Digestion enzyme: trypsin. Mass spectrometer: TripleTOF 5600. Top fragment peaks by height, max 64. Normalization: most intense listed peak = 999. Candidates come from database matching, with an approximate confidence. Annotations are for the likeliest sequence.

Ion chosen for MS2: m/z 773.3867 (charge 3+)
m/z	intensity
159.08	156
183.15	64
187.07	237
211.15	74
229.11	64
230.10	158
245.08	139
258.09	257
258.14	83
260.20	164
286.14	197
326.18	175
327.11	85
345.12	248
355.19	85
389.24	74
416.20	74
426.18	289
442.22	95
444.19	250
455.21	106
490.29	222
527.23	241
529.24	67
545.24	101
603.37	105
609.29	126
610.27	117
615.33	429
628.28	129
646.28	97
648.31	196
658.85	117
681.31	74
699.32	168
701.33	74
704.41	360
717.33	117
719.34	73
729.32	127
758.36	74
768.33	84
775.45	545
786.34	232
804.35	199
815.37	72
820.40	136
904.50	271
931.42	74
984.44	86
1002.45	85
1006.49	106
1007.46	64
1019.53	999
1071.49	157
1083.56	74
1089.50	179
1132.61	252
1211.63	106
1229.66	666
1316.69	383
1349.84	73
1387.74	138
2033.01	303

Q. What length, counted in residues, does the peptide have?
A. 22 residues long.

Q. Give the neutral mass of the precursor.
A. 2317.138 Da, i.e. (m/z − 1.00728) × 3.

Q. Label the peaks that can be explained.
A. y(2) +LK at 260.20, y(3) +E at 389.24, y(4) +T at 490.29, y(5) +L at 603.37, y(6) +T at 704.41, y(7) +A at 775.45, y(8) +E at 904.50, y(9) +D at 1019.53, y(10) +L at 1132.61, y(11) +P at 1229.66, y(11)^2+ at 615.33, y(12) +S at 1316.69, y(12)^2+ at 658.85, y(13) +A at 1387.74, y(19) at 2033.01, b(2) +GE at 187.07, b(3) +V at 286.14, b(7) at 729.32, b(9) +TT at 931.42, b(10) +A at 1002.45, b(11) +S at 1089.50, b(10)-18 at 984.44, b(11)-18 at 1071.49, a(2) at 159.08, a(3) at 258.14, a(7) at 701.33, internal-PC(cam)-28 at 230.10, internal-DE at 245.08, internal-PC(cam) at 258.09, internal-PC(cam)S-18 at 327.11, internal-PC(cam)S at 345.12, internal-VPC(cam)S at 444.19, internal-PLDE at 455.21, internal-PC(cam)SVT at 545.24, internal-PC(cam)SVTT at 646.28

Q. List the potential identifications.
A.
#1 GEVPC(cam)SVTTASPLDEATLTELK | secure

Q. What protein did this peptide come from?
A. ATP synthase peripheral stalk subunit OSCP, mitochondrial (ATP5PO, Q2EN81), residues 137 to 158; it is shared, with other genes numbering 4.

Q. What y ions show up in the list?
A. y2, y3, y4, y5, y6, y7, y8, y9, y10, y11, y12, y13 and y19.

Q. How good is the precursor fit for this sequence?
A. We calculate m/z 773.3859, so the error is +1.0 ppm.

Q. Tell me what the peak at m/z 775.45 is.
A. m/z 775.45 is identified as y(7), representing the last 7 residues (ATLTELK), charge 1+.